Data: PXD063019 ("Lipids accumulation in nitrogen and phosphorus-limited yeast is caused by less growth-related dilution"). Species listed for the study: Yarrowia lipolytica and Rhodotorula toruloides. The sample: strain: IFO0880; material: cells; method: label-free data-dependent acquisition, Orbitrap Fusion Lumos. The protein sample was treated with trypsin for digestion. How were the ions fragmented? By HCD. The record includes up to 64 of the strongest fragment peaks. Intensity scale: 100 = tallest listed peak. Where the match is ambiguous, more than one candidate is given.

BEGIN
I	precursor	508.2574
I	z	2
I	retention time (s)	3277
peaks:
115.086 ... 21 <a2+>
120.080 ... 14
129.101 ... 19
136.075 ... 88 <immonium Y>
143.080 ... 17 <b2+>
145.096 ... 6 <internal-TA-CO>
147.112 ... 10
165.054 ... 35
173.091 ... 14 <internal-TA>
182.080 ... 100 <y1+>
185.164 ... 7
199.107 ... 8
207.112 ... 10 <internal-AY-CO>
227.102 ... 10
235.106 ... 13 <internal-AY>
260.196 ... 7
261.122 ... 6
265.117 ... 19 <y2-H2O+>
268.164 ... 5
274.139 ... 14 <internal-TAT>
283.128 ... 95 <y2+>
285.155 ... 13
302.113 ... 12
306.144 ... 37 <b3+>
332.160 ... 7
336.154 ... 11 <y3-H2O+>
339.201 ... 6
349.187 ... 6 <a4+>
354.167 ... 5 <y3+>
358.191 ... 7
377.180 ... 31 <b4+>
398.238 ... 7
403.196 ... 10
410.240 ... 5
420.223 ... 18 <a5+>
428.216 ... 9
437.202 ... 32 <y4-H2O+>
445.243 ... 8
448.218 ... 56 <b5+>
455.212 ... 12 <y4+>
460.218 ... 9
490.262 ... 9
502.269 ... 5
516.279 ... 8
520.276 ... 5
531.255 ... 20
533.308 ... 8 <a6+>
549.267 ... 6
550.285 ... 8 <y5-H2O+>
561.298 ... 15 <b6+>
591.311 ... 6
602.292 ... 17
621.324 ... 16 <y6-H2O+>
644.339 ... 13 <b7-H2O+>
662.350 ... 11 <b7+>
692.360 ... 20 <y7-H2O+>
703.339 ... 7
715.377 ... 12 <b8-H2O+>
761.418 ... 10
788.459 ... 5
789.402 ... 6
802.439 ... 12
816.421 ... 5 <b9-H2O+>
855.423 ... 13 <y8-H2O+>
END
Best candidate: AAYAAITATY - very strong, 99%
Modified residues: none | Formula: C47H70N10O15 | Monoisotopic mass: 1014.5022 Da | Matched intensity: 69% | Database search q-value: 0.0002 | Protein's organism: Rhodotorula toruloides | Precursor neutral mass: 1014.500 Da